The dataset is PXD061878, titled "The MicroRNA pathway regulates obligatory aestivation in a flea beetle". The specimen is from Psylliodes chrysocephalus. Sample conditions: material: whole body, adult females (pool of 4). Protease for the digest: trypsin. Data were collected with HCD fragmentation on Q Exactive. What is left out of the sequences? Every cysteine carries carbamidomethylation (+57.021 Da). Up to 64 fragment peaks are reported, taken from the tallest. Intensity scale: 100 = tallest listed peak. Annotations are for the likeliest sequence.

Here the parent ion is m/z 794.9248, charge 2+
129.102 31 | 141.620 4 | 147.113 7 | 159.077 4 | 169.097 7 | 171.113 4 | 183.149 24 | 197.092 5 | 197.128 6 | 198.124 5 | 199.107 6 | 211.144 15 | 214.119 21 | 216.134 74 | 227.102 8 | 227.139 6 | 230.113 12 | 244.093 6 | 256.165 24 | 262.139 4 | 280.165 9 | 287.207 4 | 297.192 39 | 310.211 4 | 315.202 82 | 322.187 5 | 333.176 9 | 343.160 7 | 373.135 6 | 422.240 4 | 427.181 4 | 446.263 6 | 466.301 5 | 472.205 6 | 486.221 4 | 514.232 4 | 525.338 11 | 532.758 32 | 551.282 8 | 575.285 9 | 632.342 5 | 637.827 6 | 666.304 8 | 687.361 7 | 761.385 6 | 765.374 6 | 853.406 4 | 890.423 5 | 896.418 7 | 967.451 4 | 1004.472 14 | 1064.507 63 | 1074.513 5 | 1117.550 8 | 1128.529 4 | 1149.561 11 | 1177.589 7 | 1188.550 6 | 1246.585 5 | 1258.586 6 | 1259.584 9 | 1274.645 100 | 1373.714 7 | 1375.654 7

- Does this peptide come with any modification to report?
  None.

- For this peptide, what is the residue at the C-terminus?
  Lysine, i.e. K.

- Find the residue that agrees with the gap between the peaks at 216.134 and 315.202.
  The spacing comes out at 99.068. That corresponds to valine (V), residue mass 99.068.

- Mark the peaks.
  y1 147.113
y3 422.240
y4 551.282
y5 666.304
y6 765.374
y7 896.418
y8 967.451
y9 1064.507
y9^2 532.758
y10 1177.589
y11 1274.645
y11^2 637.827
y12 1373.714
y12^2 687.361
b2 216.134
b3 315.202
b5 525.338
y1-H2O 129.102
b2-H2O 198.124
b2-NH3 199.107
b3-H2O 297.192
a3 287.207
PA internal 169.097
PL-CO internal 183.149
VP internal 197.128
PL internal 211.144
VPL internal 310.211
PAMVD internal 514.232

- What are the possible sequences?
  1) SKVPLPAMVDEFQK, 99%
Probable second peptide in the scan: VNEEINEEWLADK, 2+, precursor 794.88. Ions: b2 214.119, y2 262.139, y3 333.176, b3 343.160, y4 446.263, b4 472.205, y5 632.342, y6 761.385, y7 890.423, y8 1004.472, y9 1117.550